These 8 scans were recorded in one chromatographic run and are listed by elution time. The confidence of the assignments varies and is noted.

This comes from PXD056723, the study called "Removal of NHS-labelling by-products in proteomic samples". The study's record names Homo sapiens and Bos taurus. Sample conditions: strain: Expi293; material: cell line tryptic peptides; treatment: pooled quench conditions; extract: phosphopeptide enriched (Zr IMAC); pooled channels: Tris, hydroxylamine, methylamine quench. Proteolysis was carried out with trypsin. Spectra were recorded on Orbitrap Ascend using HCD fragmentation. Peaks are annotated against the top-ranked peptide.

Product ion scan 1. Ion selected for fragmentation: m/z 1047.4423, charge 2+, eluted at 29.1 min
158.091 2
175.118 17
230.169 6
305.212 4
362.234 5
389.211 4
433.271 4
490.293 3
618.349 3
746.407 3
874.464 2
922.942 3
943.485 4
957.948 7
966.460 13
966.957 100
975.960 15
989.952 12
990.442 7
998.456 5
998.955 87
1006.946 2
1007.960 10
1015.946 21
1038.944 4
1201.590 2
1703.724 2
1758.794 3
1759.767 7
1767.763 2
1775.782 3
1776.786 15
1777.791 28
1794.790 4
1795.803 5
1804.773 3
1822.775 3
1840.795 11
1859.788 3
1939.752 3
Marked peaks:
175.118 → y1 +R
389.211 → y3 +VD
362.234 → b1 +(+304.21)-G
433.271 → b2 +A
490.293 → b3 +G
618.349 → b4 +Q
746.407 → b5 +Q
874.464 → b6 +Q
158.091 → y1-NH3
943.485 → b7-H3PO4
998.456 → parent-H3PO4^2+
305.212 → intact tag
Sequence: (+304.21)-GAGQQQS(+79.97)QEM(+15.99)MEVDR, probability 0.50; else (+304.21)-GAGQQQS(+79.97)QEMM(+15.99)EVDR, probability 0.40

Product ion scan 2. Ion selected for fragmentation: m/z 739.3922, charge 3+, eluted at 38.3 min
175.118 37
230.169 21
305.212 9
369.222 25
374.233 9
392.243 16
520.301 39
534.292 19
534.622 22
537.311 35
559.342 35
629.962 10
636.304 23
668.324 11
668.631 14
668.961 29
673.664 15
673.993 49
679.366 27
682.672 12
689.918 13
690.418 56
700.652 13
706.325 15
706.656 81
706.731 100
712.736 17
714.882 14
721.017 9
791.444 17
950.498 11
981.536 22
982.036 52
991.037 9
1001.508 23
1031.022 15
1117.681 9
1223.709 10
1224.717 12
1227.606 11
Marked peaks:
175.118 → y1 +R
369.222 → y3 +PP
537.311 → y5 +PA
1117.681 → b5
559.342 → b5^2+
1001.508 → y11-H3PO4
1227.606 → y13-H3PO4
791.444 → b11-H3PO4^2+
706.731 → parent-H3PO4^3+
305.212 → intact tag
Sequence: (+304.21)-GPK(+304.21)PEPPGSGS(+79.97)PAPPR, probability 0.75; else (+304.21)-GPK(+304.21)PEPPGS(+79.97)GSPAPPR, probability 0.15

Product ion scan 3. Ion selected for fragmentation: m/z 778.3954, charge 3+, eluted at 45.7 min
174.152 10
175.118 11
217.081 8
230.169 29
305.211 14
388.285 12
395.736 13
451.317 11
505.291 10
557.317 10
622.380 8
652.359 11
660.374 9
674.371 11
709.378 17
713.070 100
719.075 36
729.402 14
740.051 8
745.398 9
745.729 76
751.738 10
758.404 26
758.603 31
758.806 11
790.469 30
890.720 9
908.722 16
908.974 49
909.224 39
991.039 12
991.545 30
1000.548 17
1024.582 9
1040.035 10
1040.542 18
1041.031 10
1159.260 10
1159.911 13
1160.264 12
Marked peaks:
451.317 → y1 +K(+304.21)
622.380 → y4 +GGG
790.469 → y6 +PA
395.736 → y6^2+
1024.582 → y8 +PH
745.729 → parent-H3PO4^3+
305.211 → intact tag
Sequence: (+304.21)-SLS(+79.97)RS(+79.97)NSLPHPAGGGK(+304.21), probability 0.20; else (+304.21)-S(+79.97)LSRS(+79.97)NSLPHPAGGGK(+304.21), probability 0.15; else (+304.21)-S(+79.97)LSRSNS(+79.97)LPHPAGGGK(+304.21), probability 0.15; else (+304.21)-SLS(+79.97)RSNS(+79.97)LPHPAGGGK(+304.21), probability 0.15

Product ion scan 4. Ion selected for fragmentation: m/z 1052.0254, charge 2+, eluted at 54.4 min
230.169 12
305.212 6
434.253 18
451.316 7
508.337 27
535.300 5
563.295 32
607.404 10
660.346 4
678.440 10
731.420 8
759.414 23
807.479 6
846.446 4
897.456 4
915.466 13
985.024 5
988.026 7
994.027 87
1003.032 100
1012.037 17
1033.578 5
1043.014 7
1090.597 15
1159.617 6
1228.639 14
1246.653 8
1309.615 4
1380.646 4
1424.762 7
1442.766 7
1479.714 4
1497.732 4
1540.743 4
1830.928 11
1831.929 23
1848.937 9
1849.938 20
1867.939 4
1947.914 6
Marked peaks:
451.316 → y1 +K(+304.21)
508.337 → y2 +G
607.404 → y3 +V
678.440 → y4 +A
807.479 → y5 +E
1033.578 → y7 +PE
1090.597 → y8 +G
1540.743 → y12
434.253 → b1 +(+304.21)-E
563.295 → b2 +E
660.346 → b3 +P
759.414 → b4 +V
846.446 → b5 +S
1159.617 → y9-H3PO4
1246.653 → y10-H3PO4
1442.766 → y12-H3PO4
915.466 → b6-H3PO4
1497.732 → b12-H3PO4
535.300 → a2
731.420 → a4
1003.032 → parent-H3PO4^2+
1043.014 → parent-H2O^2+
305.212 → intact tag
Sequence: (+304.21)-EEPVSS(+79.97)GPEEAVGK(+304.21), probability 0.98
PTMs: a TMTpro tag on the N-terminus, phosphorylation on S6 and a TMTpro tag on K14
Theoretical neutral mass: 2102.0430 Da
Backbone bonds with an ion: 12 of 13
Protein match: Nucleolar protein 56 (NOP56, O00567)

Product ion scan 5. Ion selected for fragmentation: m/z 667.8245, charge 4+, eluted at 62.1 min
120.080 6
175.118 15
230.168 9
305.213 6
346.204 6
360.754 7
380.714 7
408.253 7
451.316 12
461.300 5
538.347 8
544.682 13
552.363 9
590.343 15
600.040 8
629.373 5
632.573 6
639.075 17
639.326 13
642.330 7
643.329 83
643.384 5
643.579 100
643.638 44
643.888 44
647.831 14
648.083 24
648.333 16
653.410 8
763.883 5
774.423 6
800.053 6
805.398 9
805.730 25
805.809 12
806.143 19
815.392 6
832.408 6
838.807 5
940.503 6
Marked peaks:
175.118 → y1 +R
629.373 → y5
763.883 → y12^2+
832.408 → y13^2+ +H
346.204 → b3^2+ +(+304.21)-RTE
380.714 → b4-H3PO4^2+
643.329 → parent-H3PO4^4+
120.080 → Imm-F
305.213 → intact tag
643.579 → parent-H3PO4^4+ 13C
Sequence: (+304.21)-RTES(+79.97)FHSYRDFQTINLNR, probability 0.75; else (+304.21)-RT(+79.97)ESFHSYRDFQTINLNR, probability 0.10
Protein match: BTB/POZ domain-containing protein KCTD3 (KCTD3, Q9Y597)

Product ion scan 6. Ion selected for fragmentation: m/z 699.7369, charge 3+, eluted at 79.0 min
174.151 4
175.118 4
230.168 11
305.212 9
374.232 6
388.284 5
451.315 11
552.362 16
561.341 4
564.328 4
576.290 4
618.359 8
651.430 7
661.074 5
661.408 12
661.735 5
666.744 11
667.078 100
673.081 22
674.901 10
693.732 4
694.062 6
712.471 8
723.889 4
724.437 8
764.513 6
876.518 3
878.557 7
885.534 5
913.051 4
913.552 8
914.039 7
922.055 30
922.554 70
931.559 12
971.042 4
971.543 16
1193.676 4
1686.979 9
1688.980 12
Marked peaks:
451.315 → y1 +K(+304.21)
552.362 → y2 +T
651.430 → y3 +V
764.513 → y4 +L
878.557 → y5 +N
712.471 → y7^2+ +K(+304.21)L
723.889 → b7^2+
576.290 → b3-H3PO4
561.341 → b5-H3PO4^2+
618.359 → b6-H3PO4^2+
674.901 → b7-H3PO4^2+
724.437 → b8-H3PO4^2+
667.078 → parent-H3PO4^3+
693.732 → parent-H2O^3+
694.062 → parent-NH3^3+
305.212 → intact tag
Sequence: (+304.21)-S(+79.97)SDK(+304.21)LNLVTK(+304.21), probability 0.85; else (+304.21)-SS(+79.97)DK(+304.21)LNLVTK(+304.21), probability 0.10
PTMs: a TMTpro tag on the N-terminus, phosphorylation on S1, a TMTpro tag on K4 and a TMTpro tag on K10
Theoretical neutral mass: 2096.2064 Da
Backbone bonds with an ion: 6 of 9
Protein match: WD repeat-containing protein 20 (WDR20, Q8TBZ3)

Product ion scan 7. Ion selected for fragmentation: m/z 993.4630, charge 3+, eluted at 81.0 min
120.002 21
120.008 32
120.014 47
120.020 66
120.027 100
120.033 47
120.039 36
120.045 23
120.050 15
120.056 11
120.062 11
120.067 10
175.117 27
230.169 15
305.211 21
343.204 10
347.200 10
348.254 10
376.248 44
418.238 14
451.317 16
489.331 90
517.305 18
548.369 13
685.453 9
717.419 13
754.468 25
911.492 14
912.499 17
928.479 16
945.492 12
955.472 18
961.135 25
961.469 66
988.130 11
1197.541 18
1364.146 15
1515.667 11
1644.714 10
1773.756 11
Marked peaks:
175.117 → y1 +R
347.200 → y3 +TA
418.238 → y4 +A
517.305 → y5 +V
717.419 → y7 +TV
911.492 → y9 +GH
376.248 → b1 +(+304.21)-A
489.331 → b2 +I
685.453 → b4 +PV
754.468 → b5-H3PO4
348.254 → a1
305.211 → intact tag
Sequence: (+304.21)-AIPVS(+79.97)PSAVEEDEDEDGHTVVATAR, probability 0.85
PTMs: a TMTpro tag on the N-terminus and phosphorylation on S5
Theoretical neutral mass: 2977.3878 Da
Backbone bonds with an ion: 9 of 24
Protein match: Tight junction protein 1 (TJP1, Q07157)

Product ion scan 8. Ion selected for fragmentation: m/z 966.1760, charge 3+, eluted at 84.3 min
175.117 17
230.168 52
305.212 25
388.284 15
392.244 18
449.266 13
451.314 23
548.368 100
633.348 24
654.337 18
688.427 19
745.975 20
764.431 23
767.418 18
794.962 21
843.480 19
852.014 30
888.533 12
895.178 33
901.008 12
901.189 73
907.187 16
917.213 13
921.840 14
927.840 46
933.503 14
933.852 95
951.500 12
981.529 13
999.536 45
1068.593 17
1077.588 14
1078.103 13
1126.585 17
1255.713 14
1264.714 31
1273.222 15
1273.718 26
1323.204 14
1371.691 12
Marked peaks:
451.314 → y1 +K(+304.21)
548.368 → y2 +P
794.962 → y9^2+
392.244 → b1 +(+304.21)-S
449.266 → b2 +G
633.348 → b4 +PS
843.480 → b6 +PL
688.427 → y4-H3PO4
888.533 → y6-H3PO4
745.975 → y9-H3PO4^2+
999.536 → b8-H3PO4
305.212 → intact tag
Sequence: (+304.21)-SGPSPLSS(+79.97)PNGK(+304.21)LTVAS(+79.97)PK(+304.21), probability 0.80; else (+304.21)-SGPSPLS(+79.97)SPNGK(+304.21)LTVAS(+79.97)PK(+304.21), probability 0.20